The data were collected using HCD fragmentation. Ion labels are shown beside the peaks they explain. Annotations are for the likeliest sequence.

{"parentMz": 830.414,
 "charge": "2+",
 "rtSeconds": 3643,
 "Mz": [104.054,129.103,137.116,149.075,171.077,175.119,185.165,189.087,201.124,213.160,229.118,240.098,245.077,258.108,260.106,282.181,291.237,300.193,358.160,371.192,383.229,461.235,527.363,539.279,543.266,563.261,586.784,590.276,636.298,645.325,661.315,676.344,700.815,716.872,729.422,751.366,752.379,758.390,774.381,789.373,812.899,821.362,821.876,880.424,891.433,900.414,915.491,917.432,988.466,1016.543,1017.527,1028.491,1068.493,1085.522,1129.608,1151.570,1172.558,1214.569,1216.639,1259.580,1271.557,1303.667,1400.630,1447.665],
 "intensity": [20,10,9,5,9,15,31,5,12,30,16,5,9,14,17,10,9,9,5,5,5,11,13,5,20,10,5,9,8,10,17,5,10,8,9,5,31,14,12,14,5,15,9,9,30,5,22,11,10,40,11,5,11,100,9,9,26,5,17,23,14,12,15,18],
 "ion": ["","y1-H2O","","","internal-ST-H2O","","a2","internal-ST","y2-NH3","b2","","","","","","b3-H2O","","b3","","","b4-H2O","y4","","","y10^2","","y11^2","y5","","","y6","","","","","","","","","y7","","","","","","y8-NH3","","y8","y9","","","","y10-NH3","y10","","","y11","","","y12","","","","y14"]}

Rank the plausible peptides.
1) VLSTSSPAQQAENEAK | 0.99
Probable second peptide in the scan: MQEGEGHSQLC[Carbamidomethyl]LDR [z=2] - y1 175.119, b2 260.106, y4 563.261, y5 676.344, y7 891.433, y8 1028.491, y12 1400.630